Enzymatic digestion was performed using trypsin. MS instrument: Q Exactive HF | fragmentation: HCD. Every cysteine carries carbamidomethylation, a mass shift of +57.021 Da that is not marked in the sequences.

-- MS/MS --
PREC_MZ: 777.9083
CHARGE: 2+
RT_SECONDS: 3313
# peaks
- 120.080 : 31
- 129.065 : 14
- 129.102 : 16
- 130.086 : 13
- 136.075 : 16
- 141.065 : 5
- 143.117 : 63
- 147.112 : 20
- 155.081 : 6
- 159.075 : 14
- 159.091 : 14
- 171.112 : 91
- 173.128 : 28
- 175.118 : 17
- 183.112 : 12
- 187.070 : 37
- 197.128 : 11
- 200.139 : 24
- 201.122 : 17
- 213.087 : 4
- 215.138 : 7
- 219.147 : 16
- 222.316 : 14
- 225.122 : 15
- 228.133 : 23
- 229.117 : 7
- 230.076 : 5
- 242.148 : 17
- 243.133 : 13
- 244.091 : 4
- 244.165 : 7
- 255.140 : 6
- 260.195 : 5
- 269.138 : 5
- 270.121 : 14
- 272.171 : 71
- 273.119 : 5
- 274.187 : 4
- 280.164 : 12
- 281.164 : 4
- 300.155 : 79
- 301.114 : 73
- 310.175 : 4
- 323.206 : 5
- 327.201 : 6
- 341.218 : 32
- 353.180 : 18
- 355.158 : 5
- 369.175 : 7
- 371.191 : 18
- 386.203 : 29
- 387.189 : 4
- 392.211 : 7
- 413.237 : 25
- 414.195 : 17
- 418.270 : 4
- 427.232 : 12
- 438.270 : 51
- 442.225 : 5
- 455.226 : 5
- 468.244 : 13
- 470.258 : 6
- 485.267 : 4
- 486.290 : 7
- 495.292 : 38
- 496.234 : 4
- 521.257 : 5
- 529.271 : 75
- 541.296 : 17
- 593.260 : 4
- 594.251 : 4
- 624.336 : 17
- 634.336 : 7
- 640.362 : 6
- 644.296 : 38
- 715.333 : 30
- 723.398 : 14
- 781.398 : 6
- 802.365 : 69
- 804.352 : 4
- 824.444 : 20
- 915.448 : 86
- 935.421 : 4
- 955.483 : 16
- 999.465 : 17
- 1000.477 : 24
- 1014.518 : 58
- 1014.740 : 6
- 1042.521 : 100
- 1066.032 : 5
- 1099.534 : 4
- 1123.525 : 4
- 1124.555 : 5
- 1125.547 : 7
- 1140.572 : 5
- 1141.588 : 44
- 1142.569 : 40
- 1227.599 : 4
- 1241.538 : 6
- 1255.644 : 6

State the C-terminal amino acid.
That is arginine (R).

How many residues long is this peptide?
Residues: 15.

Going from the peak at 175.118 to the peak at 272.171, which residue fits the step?
Between the peaks lies a gap of 97.053, matching proline (P), for which the residue mass is 97.053.

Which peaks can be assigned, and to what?
175.118	y1 +R
272.171	y2 +P
529.271	y5 +GAE
644.296	y6 +N(+0.98)
715.333	y7 +A
802.365	y8 +S
915.448	y9 +L
1014.518	y10 +V
1142.569	y11 +Q
171.112	b2 +AV
300.155	b3 +E
413.237	b4 +L
541.296	b5 +Q
640.362	b6 +V
455.226	y4-17
1124.555	y11-18
1125.547	y11-17
143.117	a2
129.065	int GA
141.065	int SA-18
159.075	int SA
173.128	int LS-28
183.112	int LS-18
187.070	int AN(+0.98)
200.139	int QV-28
201.122	int LS
215.138	int EL-28
225.122	int EL-18
228.133	int QV
229.117	int VE
242.148	int LQ
243.133	int EL
244.091	int AN(+0.98)G
341.218	int LQV
353.180	int ELQ-18
355.158	int GAEP
371.191	int ELQ
470.258	int VELQ

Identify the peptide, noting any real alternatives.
{"AVELQVLSAN(+0.98)GAEPR": "99%"}

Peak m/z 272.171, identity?
Ion y2 is the peak at m/z 272.171: the last 2 residues (PR), charge 1+.

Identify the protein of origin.
HSPB1-associated protein 1 (Hspbap1, Q8BK58), residues 341 to 355.

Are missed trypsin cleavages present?
The peptide contains none.